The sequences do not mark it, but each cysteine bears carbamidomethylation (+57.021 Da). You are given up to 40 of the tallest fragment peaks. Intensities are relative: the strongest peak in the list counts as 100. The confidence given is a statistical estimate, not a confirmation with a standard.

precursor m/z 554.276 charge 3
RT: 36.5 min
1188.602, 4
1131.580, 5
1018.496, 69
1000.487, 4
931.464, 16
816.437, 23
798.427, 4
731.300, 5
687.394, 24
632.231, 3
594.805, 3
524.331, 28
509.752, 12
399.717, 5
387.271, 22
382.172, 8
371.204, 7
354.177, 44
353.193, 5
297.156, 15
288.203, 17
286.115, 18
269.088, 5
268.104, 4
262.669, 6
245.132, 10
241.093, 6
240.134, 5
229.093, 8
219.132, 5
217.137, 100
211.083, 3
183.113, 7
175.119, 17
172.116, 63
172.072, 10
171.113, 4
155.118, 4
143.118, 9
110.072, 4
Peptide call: MLGGNGISDEYHVIR - very high, 99%
PTMs: none; Chemical formula: C71H113N21O23S; Backbone bonds with an ion: 11 of 14; Taxon: Homo sapiens; Precursor neutral mass: 1659.806 Da; Order not shown by the fragments: M1-L2, G3-N5
Peak annotations: imm H 110.072, LG-CO internal 143.118, LG internal 171.113, GN internal 172.072, y1 175.119, a2 217.137, GGN internal 229.093, b2 245.132, y4++ 262.669, GGNG internal 286.115, y2 288.203, y3 387.271, y6-H2O++ 399.717, y8++ 509.752, y4 524.331, y10++ 594.805, y5 687.394, y6-H2O 798.427, y6 816.437, y7 931.464, y8-H2O 1000.487, y8 1018.496, y9 1131.580, y10 1188.602

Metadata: The sample analysed here came from Homo sapiens. Fragmentation was carried out by HCD.